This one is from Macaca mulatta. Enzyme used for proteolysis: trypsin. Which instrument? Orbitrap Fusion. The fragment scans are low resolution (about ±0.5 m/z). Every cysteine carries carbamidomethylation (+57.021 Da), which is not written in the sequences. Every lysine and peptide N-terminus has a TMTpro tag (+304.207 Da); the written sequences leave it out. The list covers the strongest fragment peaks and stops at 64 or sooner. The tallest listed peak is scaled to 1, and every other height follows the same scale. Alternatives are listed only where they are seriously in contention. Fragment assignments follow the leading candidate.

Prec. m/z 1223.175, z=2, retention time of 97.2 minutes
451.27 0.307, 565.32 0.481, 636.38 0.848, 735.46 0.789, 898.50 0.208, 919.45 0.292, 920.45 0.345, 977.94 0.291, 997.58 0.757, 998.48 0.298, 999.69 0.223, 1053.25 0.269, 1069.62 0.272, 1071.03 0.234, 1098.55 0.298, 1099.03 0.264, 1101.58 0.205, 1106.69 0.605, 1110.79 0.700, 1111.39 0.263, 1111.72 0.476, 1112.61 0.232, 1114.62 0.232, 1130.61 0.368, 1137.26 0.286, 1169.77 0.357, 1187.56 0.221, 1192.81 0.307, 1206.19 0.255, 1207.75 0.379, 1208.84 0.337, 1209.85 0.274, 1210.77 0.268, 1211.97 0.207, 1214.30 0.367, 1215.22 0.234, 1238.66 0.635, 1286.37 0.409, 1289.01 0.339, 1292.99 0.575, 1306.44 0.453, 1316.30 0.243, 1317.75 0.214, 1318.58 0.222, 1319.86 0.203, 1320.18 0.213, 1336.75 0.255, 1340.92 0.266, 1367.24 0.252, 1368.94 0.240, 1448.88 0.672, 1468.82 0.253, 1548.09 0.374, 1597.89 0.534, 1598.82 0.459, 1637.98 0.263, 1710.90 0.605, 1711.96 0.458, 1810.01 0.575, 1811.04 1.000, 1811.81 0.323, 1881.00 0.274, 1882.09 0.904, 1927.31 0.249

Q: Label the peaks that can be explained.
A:
451.27: y1+
565.32: y2+
636.38: y3+
1106.69: y7+
1207.75: y8+
1448.88: y10+
1548.09: y11+
898.50: b5+
997.58: b6+
1110.79: b7+
1238.66: b8+
1468.82: b10+
1597.89: b11+
1810.01: b13+
1881.00: b14+
1317.75: y9-H2O+
735.46: b4+ or y4+
1710.90: b12+ or y12+
1214.30: prec-H2O++
998.48: b6+ M+1
1208.84: y8+ M+1
1318.58: y9-H2O+ M+1
1598.82: b11+ M+1

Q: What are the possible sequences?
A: SQTNYVLQTEELVANK
Probability correct: 0.99

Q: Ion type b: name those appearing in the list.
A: b5, b6, b7, b8, b10, b11, b13 and b14.

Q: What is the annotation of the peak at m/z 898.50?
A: The ion at m/z 898.50 is b5+, corresponding to the first 5 residues (SQTNY), charge 1+.

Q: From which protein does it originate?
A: Semenogelin-2 (SEMG2, Q95196), residues 190 to 205; the same sequence is also encoded elsewhere (other genes: 1).